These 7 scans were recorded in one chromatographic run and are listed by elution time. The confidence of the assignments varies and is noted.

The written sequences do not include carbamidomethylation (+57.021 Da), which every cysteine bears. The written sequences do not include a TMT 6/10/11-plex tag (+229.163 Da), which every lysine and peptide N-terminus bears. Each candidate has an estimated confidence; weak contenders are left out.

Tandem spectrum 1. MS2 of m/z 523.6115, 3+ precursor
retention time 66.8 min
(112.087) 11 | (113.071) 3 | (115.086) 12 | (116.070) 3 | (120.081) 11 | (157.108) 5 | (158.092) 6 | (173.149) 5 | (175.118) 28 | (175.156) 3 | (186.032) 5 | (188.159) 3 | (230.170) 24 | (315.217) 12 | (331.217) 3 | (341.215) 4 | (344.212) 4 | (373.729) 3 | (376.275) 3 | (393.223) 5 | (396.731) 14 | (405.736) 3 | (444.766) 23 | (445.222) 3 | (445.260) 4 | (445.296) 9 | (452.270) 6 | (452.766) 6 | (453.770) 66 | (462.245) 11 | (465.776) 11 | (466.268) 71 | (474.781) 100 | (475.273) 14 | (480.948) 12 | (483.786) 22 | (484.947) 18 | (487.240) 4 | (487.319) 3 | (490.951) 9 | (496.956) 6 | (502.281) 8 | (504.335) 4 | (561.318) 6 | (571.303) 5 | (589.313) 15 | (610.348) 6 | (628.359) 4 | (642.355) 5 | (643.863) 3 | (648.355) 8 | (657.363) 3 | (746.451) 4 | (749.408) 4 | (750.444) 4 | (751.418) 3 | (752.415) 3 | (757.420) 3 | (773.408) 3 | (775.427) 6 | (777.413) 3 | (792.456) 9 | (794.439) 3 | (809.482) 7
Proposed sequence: NTGSPSS[Phospho]PKR
Posterior probability: 0.80
Close rivals: NTGSPS[Phospho]SPKR (0.05)
Protein: Cyclic nucleotide-binding domain-containing protein (CHLRE_07g354650v5, A0A2K3DLJ1)
Position in protein: 2248-2257
Taxon: Chlamydomonas reinhardtii
Ions assigned for the first candidate: 175.12: y1; 315.22: y3++; 344.21: b1; 445.26: b2; 502.28: b3; 589.31: b4; 157.11: y1-H2O; 158.09: y1-NH3; 571.30: b4-H2O; 561.32: a4; 490.95: precursor-H3PO4+++; 112.09: immonium R-NH3; 230.17: intact tag

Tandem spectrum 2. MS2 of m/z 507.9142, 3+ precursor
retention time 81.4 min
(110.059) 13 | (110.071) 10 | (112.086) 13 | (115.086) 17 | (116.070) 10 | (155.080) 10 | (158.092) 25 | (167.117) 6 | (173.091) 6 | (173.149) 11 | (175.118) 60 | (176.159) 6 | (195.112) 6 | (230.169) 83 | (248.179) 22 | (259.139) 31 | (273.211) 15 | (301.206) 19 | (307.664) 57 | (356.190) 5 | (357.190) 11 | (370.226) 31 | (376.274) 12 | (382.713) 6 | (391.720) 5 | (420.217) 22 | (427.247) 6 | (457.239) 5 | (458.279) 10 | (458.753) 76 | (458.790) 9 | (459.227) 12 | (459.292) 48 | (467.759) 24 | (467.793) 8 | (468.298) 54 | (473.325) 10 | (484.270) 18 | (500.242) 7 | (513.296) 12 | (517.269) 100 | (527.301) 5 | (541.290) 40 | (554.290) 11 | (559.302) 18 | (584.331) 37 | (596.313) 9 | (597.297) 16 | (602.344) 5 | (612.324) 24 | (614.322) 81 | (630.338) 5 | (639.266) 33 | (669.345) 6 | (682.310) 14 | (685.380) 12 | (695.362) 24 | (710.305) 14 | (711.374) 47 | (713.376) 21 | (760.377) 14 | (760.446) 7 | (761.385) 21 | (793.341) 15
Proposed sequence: AS[Phospho]GGGATPPPGSTR
Posterior probability: 0.99
Theoretical neutral mass: 1520.7187 Da
Precursor mass error: +1.3 ppm
Protein: EF-hand domain-containing protein (CHLRE_02g141700v5, A0A2K3E450)
Position in protein: 255-268
Taxon: Chlamydomonas reinhardtii
Ions assigned: 175.12: y1; 420.22: y4; 517.27: y5; 259.14: y5++; 614.32: y6; 307.66: y6++; 711.37: y7; 356.19: y7++; 301.21: b1; 639.27: b5; 710.31: b6; 158.09: y1-NH3; 500.24: y5-NH3; 596.31: y6-H2O; 597.30: y6-NH3; 370.23: b2-H3PO4; 427.25: b3-H3PO4; 484.27: b4-H3PO4; 541.29: b5-H3PO4; 612.32: b6-H3PO4; 713.38: b7-H3PO4; 793.34: b7-H2O; 273.21: a1; 682.31: a6; 155.08: int. PG; 167.12: int. PP-CO; 173.09: int. AT; 195.11: int. PP; 112.09: immonium R-NH3; 230.17: intact tag

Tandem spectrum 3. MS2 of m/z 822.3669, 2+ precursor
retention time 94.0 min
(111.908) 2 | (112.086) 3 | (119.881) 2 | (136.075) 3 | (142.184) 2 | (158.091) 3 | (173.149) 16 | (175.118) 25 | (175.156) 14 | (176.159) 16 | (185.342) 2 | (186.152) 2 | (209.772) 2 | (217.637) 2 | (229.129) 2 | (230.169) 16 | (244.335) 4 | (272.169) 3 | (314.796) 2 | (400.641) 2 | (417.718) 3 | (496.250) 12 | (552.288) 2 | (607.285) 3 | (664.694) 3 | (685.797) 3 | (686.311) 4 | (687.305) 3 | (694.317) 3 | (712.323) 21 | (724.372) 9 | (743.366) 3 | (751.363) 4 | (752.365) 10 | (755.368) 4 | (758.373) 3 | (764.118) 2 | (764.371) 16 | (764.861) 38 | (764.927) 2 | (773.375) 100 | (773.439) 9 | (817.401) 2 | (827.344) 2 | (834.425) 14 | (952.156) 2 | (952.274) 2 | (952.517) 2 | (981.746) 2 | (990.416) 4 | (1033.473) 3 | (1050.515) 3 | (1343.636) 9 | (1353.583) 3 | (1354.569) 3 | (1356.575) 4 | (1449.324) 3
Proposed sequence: S[Phospho]TRYDSEYSAR
Posterior probability: 0.75
Close rivals: ST[Phospho]RYDSEYSAR (0.25)
Protein: Uncharacterized protein (CHLRE_01g015850v5, A8HPK6)
Position in protein: 140-150
Taxon: Chlamydomonas reinhardtii
Ions assigned for the first candidate: 175.12: y1; 496.25: y4; 712.32: y6; 827.34: y7; 990.42: y8; 158.09: y1-NH3; 229.13: y2-NH3; 607.29: y5-H2O; 694.32: y6-H2O; 834.43: b5-H3PO4; 417.72: b5-H3PO4++; 1050.52: b7-H3PO4; 686.31: b10-H3PO4++; 773.38: precursor-H3PO4++; 112.09: immonium R-NH3; 136.08: immonium Y; 230.17: intact tag

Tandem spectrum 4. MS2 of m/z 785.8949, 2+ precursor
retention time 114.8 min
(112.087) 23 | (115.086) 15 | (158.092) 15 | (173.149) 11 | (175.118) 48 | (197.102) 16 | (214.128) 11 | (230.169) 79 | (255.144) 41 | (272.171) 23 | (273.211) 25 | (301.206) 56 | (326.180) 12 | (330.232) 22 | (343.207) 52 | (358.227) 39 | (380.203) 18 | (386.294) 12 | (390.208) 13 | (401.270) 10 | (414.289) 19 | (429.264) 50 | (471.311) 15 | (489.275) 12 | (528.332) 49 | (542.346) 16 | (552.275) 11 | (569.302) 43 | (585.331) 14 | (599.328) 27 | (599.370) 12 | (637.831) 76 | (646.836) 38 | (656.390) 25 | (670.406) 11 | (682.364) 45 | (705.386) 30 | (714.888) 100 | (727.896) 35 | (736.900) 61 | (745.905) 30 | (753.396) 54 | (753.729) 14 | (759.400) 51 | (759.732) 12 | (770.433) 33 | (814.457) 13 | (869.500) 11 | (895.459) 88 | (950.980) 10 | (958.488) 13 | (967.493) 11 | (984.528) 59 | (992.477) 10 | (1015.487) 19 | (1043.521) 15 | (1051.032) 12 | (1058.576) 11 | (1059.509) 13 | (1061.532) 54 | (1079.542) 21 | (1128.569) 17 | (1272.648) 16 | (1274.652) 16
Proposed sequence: AIGAGAGSTS[Phospho]VGASR
Posterior probability: 0.75
Close rivals: AIGAGAGST[Phospho]SVGASR (0.15); AIGAGAGS[Phospho]TSVGASR (0.05)
Protein: RING-type domain-containing protein (CHLRE_03g158400v5, A0A2K3DW76)
Position in protein: 890-904
Taxon: Chlamydomonas reinhardtii
Ions assigned for the first candidate: 175.12: y1; 390.21: y4; 489.28: y5; 301.21: b1; 414.29: b2; 471.31: b3; 542.35: b4; 599.37: b5; 670.41: b6; 814.46: b8; 158.09: y1-NH3; 1059.51: y13-H3PO4; 984.53: b10-H3PO4; 273.21: a1; 386.29: a2; 736.90: precursor-H3PO4++; 112.09: immonium R-NH3; 230.17: intact tag

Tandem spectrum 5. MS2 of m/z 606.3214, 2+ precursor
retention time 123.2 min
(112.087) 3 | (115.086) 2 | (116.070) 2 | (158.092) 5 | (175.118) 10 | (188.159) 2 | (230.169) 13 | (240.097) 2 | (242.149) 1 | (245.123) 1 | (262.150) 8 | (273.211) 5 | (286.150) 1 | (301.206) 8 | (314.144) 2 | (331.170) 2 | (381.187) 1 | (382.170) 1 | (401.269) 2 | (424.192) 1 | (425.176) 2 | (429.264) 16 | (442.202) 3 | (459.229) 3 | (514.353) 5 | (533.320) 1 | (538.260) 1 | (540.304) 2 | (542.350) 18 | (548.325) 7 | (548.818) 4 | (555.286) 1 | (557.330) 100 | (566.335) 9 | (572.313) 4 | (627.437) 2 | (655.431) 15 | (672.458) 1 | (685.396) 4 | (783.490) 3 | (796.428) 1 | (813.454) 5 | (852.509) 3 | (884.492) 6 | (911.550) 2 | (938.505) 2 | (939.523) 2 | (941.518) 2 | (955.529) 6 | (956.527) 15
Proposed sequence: AQLLQS[Phospho]SR
Posterior probability: 0.99
Theoretical neutral mass: 1210.6274 Da
Precursor mass error: +0.7 ppm
Protein: Deleted in lung and esophageal cancer protein 1 Ig-like domain-containing protein (CHLRE_06g296850v5, A0A2K3DQM4)
Position in protein: 948-955
Taxon: Chlamydomonas reinhardtii
Ions assigned: 175.12: y1; 262.15: y2; 301.21: b1; 429.26: b2; 542.35: b3; 655.43: b4; 783.49: b5; 158.09: y1-NH3; 245.12: y2-NH3; 331.17: y3-H3PO4; 459.23: y4-H3PO4; 572.31: y5-H3PO4; 685.40: y6-H3PO4; 813.45: y7-H3PO4; 852.51: b6-H3PO4; 273.21: a1; 401.27: a2; 514.35: a3; 627.44: a4; 557.33: precursor-H3PO4++; 242.15: int. QL; 112.09: immonium R-NH3; 230.17: intact tag

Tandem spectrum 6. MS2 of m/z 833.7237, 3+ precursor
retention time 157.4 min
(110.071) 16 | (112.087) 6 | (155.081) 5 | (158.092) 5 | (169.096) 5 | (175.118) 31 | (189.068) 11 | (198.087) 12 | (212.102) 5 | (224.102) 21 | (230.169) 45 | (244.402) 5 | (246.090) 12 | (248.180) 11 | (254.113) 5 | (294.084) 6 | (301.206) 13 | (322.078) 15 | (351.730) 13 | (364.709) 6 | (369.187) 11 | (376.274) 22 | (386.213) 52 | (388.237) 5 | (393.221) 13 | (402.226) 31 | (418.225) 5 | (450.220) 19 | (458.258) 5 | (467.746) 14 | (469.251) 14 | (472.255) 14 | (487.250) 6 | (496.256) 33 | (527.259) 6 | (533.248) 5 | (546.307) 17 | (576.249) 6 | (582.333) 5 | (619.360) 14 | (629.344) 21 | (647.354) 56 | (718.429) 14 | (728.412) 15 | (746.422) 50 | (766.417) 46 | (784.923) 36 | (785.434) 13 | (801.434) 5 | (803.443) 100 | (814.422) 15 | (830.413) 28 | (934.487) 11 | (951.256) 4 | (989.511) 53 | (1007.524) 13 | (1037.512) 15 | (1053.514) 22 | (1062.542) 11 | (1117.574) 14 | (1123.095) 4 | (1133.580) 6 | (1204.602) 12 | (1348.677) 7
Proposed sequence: ASTGTVGMGAASGAPGS[Phospho]PSLM[Oxidation]PNR
Posterior probability: 0.98
Theoretical neutral mass: 2498.1498 Da
Precursor mass error: -0.2 ppm
Protein: Fibrocystin-L (CHLRE_07g340450v5, A0A2K3DKH4)
Position in protein: 4810-4833
Taxon: Chlamydomonas reinhardtii
Ions assigned: 175.12: y1; 386.21: y3; 533.25: y4; 830.41: y7; 576.25: y10++; 301.21: b1; 388.24: b2; 546.31: b4; 647.35: b5; 746.42: b6; 803.44: b7; 934.49: b8; 1062.54: b10; 1133.58: b11; 1348.68: b14; 158.09: y1-NH3; 369.19: y3-NH3; 469.25: y4-CH4SO; 582.33: y5-CH4SO; 766.42: y7-CH4SO; 450.22: y8-H3PO4++; 1053.51: y10-H3PO4; 527.26: y10-H3PO4++; 629.34: b5-H2O; 728.41: b6-H2O; 785.43: b7-H2O; 619.36: a5; 718.43: a6; 155.08: int. PG; 169.10: int. AP; 189.07: int. GM; 212.10: int. PN; 246.09: int. GMG; 322.08: int. PGS[Phospho]; 112.09: immonium R-NH3; 230.17: intact tag

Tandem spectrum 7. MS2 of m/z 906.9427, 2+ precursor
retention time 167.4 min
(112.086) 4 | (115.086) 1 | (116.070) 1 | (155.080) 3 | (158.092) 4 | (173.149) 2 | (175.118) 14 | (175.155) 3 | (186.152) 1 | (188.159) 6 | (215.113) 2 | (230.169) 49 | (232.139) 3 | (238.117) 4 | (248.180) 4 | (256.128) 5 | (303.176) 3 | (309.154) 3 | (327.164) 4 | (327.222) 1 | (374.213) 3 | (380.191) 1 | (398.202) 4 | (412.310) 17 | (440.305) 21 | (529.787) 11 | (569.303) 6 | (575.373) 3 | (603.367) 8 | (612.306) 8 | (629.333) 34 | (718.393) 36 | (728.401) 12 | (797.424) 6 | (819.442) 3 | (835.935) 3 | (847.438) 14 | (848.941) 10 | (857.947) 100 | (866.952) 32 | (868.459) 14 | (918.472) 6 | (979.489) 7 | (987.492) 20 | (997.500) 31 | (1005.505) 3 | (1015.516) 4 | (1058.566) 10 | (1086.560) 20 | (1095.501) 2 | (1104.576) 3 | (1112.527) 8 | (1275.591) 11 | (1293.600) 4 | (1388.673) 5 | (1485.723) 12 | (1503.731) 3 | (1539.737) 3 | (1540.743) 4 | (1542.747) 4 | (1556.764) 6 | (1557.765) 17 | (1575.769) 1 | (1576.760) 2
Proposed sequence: PIYDEAS[Phospho]VPGTAAGR
Posterior probability: 0.99
Theoretical neutral mass: 1811.8658 Da
Precursor mass error: +2.8 ppm
Protein: Cilia- and flagella-associated protein 100 (FAP100, A8I4E9)
Position in protein: 2-16
Taxon: Chlamydomonas reinhardtii
Ions assigned: 175.12: y1; 232.14: y2; 303.18: y3; 374.21: y4; 629.33: y7; 728.40: y8; 327.22: b1; 440.31: b2; 603.37: b3; 718.39: b4; 847.44: b5; 918.47: b6; 158.09: y1-NH3; 215.11: y2-NH3; 612.31: y7-NH3; 797.42: y9-H3PO4; 868.46: y10-H3PO4; 997.50: y11-H3PO4; 1112.53: y12-H3PO4; 1275.59: y13-H3PO4; 1388.67: y14-H3PO4; 987.49: b7-H3PO4; 1086.56: b8-H3PO4; 412.31: a2; 575.37: a3; 819.44: a5; 857.95: precursor-H3PO4++; 155.08: int. PG; 238.12: int. PGT-H2O; 256.13: int. PGT; 327.16: int. PGTA; 398.20: int. PGTAA; 112.09: immonium R-NH3; 230.17: intact tag

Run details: The sample material stems from Chlamydomonas reinhardtii. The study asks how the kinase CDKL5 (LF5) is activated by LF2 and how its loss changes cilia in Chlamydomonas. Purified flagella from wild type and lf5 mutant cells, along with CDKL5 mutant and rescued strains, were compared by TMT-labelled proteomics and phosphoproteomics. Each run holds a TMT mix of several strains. Sample details: method: TMT 6-plex, Q Exactive Plus. Protein digestion was performed with trypsin. Which fragmentation method? HCD.